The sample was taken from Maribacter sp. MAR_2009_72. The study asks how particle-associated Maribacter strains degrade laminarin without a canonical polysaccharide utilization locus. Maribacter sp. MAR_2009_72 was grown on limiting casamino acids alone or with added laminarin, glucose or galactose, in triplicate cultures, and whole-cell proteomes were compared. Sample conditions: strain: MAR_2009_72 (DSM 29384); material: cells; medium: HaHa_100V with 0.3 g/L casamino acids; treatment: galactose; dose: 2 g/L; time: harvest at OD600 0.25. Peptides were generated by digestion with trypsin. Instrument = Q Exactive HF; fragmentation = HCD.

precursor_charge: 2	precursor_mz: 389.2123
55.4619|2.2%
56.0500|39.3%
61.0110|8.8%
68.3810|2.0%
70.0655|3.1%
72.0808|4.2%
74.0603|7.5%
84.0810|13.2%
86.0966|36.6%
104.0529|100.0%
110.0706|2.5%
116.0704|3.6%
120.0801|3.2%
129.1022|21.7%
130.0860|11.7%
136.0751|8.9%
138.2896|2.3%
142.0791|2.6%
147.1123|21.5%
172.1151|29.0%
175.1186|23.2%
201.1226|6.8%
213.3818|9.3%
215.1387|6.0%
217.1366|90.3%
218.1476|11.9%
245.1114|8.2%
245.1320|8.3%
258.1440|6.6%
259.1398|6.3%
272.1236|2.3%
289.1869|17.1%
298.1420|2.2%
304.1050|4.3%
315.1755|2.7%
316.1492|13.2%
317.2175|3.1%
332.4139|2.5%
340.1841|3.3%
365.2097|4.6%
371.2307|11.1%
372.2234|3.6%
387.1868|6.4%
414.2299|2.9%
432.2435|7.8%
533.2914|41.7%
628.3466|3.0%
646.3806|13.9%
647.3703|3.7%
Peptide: MLTE[Methyl]AAK
P(correct): 90%
Modified residues: methylation on E4; Calculated mass: 776.4102 Da; Error: -0.2 ppm; Share of listed intensity explained: 70%; Bonds covered: 6 of 6; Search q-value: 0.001; Residues the ladder does not order: none
Fragment annotation:
55.4619|2.2% <n/a>
56.0500|39.3% <n/a>
61.0110|8.8% <n/a>
68.3810|2.0% <n/a>
70.0655|3.1% <n/a>
72.0808|4.2% <n/a>
74.0603|7.5% <imm(T)>
84.0810|13.2% <imm(K-NH3)>
86.0966|36.6% <imm(L/I)>
104.0529|100.0% <imm(M)>
110.0706|2.5% <n/a>
116.0704|3.6% <n/a>
120.0801|3.2% <n/a>
129.1022|21.7% <y1-H2O>
130.0860|11.7% <y1-NH3>
136.0751|8.9% <n/a>
138.2896|2.3% <n/a>
142.0791|2.6% <n/a>
147.1123|21.5% <y1>
172.1151|29.0% <n/a>
175.1186|23.2% <n/a>
201.1226|6.8% <y2-NH3>
213.3818|9.3% <n/a>
215.1387|6.0% <internal-LT>
217.1366|90.3% <a2>
218.1476|11.9% <y2>
245.1114|8.2% <internal-TE[Methyl]>
245.1320|8.3% <b2>
258.1440|6.6% <y5-H2O++>
259.1398|6.3% <n/a>
272.1236|2.3% <n/a>
289.1869|17.1% <y3>
298.1420|2.2% <n/a>
304.1050|4.3% <n/a>
315.1755|2.7% <y6-NH3++>
316.1492|13.2% <internal-TE[Methyl]A>
317.2175|3.1% <n/a>
332.4139|2.5% <n/a>
340.1841|3.3% <n/a>
365.2097|4.6% <n/a>
371.2307|11.1% <n/a>
372.2234|3.6% <n/a>
387.1868|6.4% <internal-TE[Methyl]AA>
414.2299|2.9% <y4-H2O>
432.2435|7.8% <y4>
533.2914|41.7% <y5>
628.3466|3.0% <n/a>
646.3806|13.9% <y6>
647.3703|3.7% <n/a>